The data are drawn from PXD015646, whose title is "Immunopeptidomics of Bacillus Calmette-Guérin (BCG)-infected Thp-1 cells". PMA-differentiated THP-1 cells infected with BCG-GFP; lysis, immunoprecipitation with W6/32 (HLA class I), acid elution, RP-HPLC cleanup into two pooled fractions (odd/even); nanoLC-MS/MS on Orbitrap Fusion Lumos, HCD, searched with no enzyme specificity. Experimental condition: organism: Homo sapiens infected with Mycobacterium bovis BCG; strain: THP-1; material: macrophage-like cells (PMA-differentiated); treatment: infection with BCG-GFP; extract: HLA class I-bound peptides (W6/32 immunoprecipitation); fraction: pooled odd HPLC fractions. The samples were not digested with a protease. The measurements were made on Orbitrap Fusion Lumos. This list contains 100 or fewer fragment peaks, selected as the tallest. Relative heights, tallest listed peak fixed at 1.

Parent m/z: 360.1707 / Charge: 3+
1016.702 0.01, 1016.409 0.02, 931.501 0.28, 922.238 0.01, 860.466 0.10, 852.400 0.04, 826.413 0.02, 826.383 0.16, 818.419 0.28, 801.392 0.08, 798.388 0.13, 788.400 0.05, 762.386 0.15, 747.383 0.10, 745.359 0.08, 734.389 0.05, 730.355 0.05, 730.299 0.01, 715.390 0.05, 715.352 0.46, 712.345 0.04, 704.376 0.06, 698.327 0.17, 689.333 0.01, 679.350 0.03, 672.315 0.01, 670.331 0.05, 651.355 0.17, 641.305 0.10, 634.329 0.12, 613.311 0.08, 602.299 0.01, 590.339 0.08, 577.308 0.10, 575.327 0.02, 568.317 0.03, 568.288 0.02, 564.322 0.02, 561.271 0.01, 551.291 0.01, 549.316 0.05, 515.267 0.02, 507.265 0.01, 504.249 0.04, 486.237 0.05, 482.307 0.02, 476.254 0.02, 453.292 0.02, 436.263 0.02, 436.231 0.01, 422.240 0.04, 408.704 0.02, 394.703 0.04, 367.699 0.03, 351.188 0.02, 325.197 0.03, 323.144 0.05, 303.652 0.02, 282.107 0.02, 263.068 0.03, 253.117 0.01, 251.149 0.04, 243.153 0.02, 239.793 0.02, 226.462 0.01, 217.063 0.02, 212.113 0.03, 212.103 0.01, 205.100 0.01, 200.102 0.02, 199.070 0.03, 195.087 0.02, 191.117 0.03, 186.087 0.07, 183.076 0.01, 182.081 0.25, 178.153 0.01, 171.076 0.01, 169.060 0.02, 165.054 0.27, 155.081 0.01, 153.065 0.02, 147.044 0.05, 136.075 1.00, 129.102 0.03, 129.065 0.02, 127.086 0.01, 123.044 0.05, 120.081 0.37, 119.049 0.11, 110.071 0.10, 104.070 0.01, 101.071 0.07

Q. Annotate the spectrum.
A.
ion	m/z
Imm-Y	136.075
y1	182.081
b6	698.327
b7	826.383
b7-CH4SO	762.386
a7	798.388
b6-CH4SO	634.329
b5	641.305
Imm-H	110.071
b5-CH4SO	577.308
a5	613.311
Imm-Q	101.071
a6	670.331
int. HGQ	323.144
b4-H2O	486.237
b4	504.249
b2	263.068
b2-CH4SO	199.070
int. KIHG	436.263
a4	476.254
int. IHGQ	436.231
y2	253.117

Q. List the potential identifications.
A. M[Oxidation]DKIHGQAY
Confidence in the match: very strong
Other possibilities: -

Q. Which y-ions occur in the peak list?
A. y1 and y2.

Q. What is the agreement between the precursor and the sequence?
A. Compared with the calculated m/z (360.1711), the error amounts to -1.0 ppm.

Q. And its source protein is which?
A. Zinc finger MYM-type protein 1 (ZMYM1, Q5SVZ6, Homo sapiens), residues 708 to 716.